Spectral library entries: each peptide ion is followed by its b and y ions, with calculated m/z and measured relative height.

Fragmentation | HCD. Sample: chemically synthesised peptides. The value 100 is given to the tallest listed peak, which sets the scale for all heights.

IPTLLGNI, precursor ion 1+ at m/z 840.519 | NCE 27
211.144 9 b(2)
246.145 3 y(2)
303.166 4 y(3)
312.192 43 b(3)
416.250 9 y(4)
425.276 100 b(4)
529.334 13 y(5)
538.360 59 b(5)
595.381 26 b(6)
630.382 4 y(6)
709.424 41 b(7)
727.435 50 y(7)

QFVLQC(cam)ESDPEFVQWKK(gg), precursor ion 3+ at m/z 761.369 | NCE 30
261.156 56 y(1)
276.134 43 b(2)
375.203 61 b(3)
389.251 100 y(2)
401.732 8 y(5)^2
488.287 22 b(4)
575.330 96 y(3)
588.314 66 y(8)^2
616.345 21 b(5)
703.389 78 y(4)
776.376 9 b(6)
802.457 72 y(5)
833.880 13 y(12)^2
905.419 10 b(7)
949.525 66 y(6)
954.451 7 y(14)^2
1078.568 25 y(7)
1107.478 40 b(9)
1175.621 66 y(8)
1290.648 10 y(9)

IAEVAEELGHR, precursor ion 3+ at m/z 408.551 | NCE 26
156.593 4 y(2)^2
175.119 29 y(1)
185.103 6 y(3)^2
185.128 100 b(2)
241.645 15 y(4)^2
306.167 7 y(5)^2
312.178 17 y(2)
314.171 18 b(3)
369.199 85 y(3)
370.688 14 y(6)^2
406.206 62 y(7)^2
413.239 5 b(4)
455.741 61 y(8)^2
482.283 36 y(4)
484.277 3 b(5)
520.262 51 y(9)^2
555.781 99 y(10)^2
611.326 29 y(5)
613.319 3 b(6)
740.369 31 y(6)
742.362 3 b(7)
811.406 60 y(7)
910.474 17 y(8)

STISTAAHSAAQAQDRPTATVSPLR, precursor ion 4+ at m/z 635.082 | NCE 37
175.119 17 y(1)
189.087 31 b(2)
302.171 3 b(3)
385.256 6 y(3)
472.288 8 y(4)
549.325 28 y(10)^2
571.356 4 y(5)
599.297 1 b(13)^2
606.838 4 y(11)^2
636.001 24 y(18)^3
659.680 5 y(19)^3
670.868 7 y(12)^2
672.404 3 y(6)
683.359 5 y(20)^3
706.386 20 y(13)^2
717.042 9 y(21)^3
743.441 1 y(7)
746.052 27 y(22)^3
769.384 2 b(8)
770.416 13 y(14)^2
783.747 8 y(23)^3
788.403 1 b(24)^3
805.934 26 y(15)^2
841.453 43 y(16)^2
847.416 1 b(17)^2
856.416 1 b(9)
884.969 100 y(17)^2
927.453 2 b(10)
941.541 14 y(9)
953.498 41 y(18)^2
989.017 16 y(19)^2
1024.535 9 y(20)^2
1075.059 3 y(21)^2
1118.575 2 y(22)^2

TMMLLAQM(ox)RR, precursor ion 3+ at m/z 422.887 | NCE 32
175.119 36 y(1)
233.095 28 b(2)
331.220 3 y(2)
339.179 5 y(5)^2
395.721 21 y(6)^2
452.263 38 y(7)^2
517.784 100 y(8)^2
583.304 18 y(9)^2